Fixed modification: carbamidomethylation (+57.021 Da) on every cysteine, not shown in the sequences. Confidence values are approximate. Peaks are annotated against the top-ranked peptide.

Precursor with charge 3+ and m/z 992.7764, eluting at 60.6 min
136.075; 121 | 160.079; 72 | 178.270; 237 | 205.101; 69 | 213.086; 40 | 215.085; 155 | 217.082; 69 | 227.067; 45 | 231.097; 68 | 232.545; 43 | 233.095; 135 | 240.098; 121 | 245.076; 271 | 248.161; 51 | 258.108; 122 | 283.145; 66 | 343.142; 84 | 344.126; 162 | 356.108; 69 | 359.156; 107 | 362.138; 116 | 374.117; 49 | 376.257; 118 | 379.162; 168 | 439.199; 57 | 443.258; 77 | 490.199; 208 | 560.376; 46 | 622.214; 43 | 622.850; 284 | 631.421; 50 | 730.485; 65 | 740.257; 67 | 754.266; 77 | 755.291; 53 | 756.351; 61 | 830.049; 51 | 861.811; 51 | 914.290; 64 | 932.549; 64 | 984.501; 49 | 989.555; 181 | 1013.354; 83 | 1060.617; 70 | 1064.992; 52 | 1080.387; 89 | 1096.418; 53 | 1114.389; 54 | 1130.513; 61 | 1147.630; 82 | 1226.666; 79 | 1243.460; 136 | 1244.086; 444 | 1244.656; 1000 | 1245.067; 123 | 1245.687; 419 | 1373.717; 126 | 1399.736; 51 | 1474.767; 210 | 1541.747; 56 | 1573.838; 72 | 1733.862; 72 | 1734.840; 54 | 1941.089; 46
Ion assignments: 136.075 -> Imm-Y; 205.101 -> a2; 213.086 -> internal TE-18; 215.085 -> b2-18; 231.097 -> internal TE; 233.095 -> b2; 240.098 -> internal EQ-18; 248.161 -> y2; 258.108 -> internal EQ; 344.126 -> b3-18; 359.156 -> internal TEQ; 362.138 -> b3; 376.257 -> y3; 490.199 -> b4; 560.376 -> y5; 622.850 -> y13(2+); 631.421 -> y6; 730.485 -> y7; 932.549 -> y9; 984.501 -> y19(2+); 989.555 -> y10; 1060.617 -> y11; 1080.387 -> b9; 1147.630 -> y12; 1226.666 -> y13-18; 1243.460 -> b10; 1244.086 -> y23(2+); 1373.717 -> y14; 1474.767 -> y15; 1573.838 -> y16; 1733.862 -> y17
Assignment: MTEQPMMCAYCVTEPSAGSDVAAIKTK - 0.99
Explained intensity: 49%; Cleavages seen: 19 of 26; Taxon: Mus musculus; Order not shown by the fragments: M1-T2, P5-C8, S19-D20, A23-I24, T26-K27

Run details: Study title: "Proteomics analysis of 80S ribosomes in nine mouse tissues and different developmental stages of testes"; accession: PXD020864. Sample from Mus musculus. Proteins were subjected to digestion with trypsin. Instrument used: Orbitrap Fusion Lumos. Fragmentation used: HCD.